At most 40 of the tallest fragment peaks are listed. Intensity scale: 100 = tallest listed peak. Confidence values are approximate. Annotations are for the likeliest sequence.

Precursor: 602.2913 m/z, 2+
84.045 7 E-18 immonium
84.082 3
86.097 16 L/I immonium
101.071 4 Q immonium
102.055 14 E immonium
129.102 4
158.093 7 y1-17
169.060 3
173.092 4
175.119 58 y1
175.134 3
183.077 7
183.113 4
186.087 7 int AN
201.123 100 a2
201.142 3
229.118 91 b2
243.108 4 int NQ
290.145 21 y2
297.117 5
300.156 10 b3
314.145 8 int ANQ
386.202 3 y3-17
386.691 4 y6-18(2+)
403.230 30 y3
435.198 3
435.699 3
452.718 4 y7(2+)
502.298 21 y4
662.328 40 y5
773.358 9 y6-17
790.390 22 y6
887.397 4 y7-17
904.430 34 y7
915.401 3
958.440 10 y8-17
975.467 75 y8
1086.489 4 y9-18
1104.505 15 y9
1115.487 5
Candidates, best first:
  VEANQC[Carbamidomethyl]VLDR [99%]
Formula: C48H82N16O18S
Monoisotopic mass: 1202.5714 Da
Error: -2.8 ppm
Intensity explained: 93%
Precursor neutral mass: 1202.568 Da
Residues the ladder does not order: none

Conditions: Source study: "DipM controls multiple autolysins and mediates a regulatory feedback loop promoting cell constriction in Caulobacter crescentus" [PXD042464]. Derived from Caulobacter vibrioides. Recorded for this sample: strain: NA1000 derivative; material: cells; extract: anti-FLAG co-immunoprecipitation after formaldehyde crosslinking. Peptides were generated by digestion with trypsin. MS/MS on Q Exactive Plus, fragmentation by HCD.